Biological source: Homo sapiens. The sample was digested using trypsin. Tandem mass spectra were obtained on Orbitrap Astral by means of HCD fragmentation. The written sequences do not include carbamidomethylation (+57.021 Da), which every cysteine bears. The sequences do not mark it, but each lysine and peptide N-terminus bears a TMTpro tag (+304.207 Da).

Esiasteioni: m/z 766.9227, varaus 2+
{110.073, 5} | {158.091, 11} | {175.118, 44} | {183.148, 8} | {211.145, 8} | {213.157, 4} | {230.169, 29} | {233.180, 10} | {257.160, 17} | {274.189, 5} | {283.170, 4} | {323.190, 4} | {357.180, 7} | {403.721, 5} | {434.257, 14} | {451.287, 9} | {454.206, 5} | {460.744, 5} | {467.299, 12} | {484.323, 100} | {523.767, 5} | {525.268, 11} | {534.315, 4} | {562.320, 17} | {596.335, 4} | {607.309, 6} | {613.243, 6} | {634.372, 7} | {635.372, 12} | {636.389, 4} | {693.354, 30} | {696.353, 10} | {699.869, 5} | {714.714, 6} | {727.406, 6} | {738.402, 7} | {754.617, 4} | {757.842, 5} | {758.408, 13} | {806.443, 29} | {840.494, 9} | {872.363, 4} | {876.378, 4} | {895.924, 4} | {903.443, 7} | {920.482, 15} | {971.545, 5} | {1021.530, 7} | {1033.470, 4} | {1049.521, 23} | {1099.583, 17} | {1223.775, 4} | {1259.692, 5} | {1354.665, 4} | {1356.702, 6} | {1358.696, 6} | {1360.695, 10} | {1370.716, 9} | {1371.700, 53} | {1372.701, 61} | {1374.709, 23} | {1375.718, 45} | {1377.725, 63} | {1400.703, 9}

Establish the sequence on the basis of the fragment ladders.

The neutral mass of the precursor (m/z 766.9227, 2+) is 1531.831 Da.

y ladder (C-terminus first), start = water + proton (19.018):
y1 175.118: +156.100 = R
y2 274.189: +99.071 = V
y4 484.323: +210.134 = a gap that could be L/I + P
y6 727.406: +243.083 = a gap that could be D + Q, or E + N, or G + W
y7 840.494: +113.088 = L/I
y8 971.545: +131.051 = M
Remaining mass between the last y ion and MH+: 561.29 = a gap that could be C(+57.02) + P, or E + Q, after taking off the terminal +304.21

b series, reading in from the N-terminus, initial value a proton (1.007):
b1 434.257: +433.250 = E with the terminal +304.21
b2 562.320: +128.063 = Q
b3 693.354: +131.034 = M
b4 806.443: +113.089 = L/I
b5 920.482: +114.039 = N
b6 1049.521: +129.039 = E

What the steps support is EQMLNE<gap 210.134>VR; they leave the rest open. I and L are not distinguished.

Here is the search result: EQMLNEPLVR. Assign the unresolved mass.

PL accounts for the 210.134 gap (calc. 210.137).
The whole peptide comes to 1531.835 Da, against 1531.831 measured.

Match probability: 99%
Matched peaks: {"484.323": "y4", "175.118": "y1", "693.354": "b3", "806.443": "b4", "1049.521": "b6", "562.320": "b2", "257.160": "y2-NH3", "1099.583": "y9", "920.482": "b5", "434.257": "b1", "758.408": "p-NH3++", "467.299": "y4-NH3", "158.091": "y1-NH3", "840.494": "y7", "211.145": "PL internal", "183.148": "PL-CO internal", "903.443": "b5-NH3", "1021.530": "a6", "727.406": "y6", "274.189": "y2", "971.545": "y8", "596.335": "y5-NH3", "534.315": "a2"}